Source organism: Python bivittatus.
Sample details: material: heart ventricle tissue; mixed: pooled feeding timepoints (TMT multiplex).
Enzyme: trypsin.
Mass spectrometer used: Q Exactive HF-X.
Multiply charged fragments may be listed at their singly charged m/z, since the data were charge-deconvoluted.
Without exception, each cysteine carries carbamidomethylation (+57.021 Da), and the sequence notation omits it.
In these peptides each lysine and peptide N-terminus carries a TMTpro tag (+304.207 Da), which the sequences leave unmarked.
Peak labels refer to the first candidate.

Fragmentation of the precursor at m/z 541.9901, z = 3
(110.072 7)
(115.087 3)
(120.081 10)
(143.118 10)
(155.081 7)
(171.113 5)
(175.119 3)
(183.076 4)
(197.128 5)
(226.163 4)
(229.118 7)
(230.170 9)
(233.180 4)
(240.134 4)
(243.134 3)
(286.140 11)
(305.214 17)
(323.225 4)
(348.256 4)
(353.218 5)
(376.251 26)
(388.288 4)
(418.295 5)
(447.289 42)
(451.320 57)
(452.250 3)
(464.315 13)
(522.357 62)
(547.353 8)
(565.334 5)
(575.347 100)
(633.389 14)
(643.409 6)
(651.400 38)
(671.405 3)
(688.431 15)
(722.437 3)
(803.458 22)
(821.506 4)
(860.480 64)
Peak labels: 143.118 is internal-GL-CO, 171.113 is internal-GL, 226.163 is y1^2, 229.118 is internal-LD, 243.134 is internal-LE, 286.140 is internal-LDG, 305.214 is tag ion, 348.256 is a1, 376.251 is b1, 447.289 is b2, 451.320 is y1, 522.357 is y2, 547.353 is a3, 575.347 is b3, 633.389 is y3-H2O, 651.400 is y3, 671.405 is b4-NH3, 688.431 is b4, 803.458 is b5, 821.506 is y5, 860.480 is b6
Best hit: AAQLDGLEAK
Posterior probability: 0.99
Modified residues: only the fixed ones; Chemical formula: C59[13C]14H124N14[15N]4O22; Mass error: -0.2 ppm; Share of listed intensity explained: 83%; Cleavages seen: 9 of 9; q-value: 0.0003; Organism: Python bivittatus; Precursor neutral mass: 1622.948 Da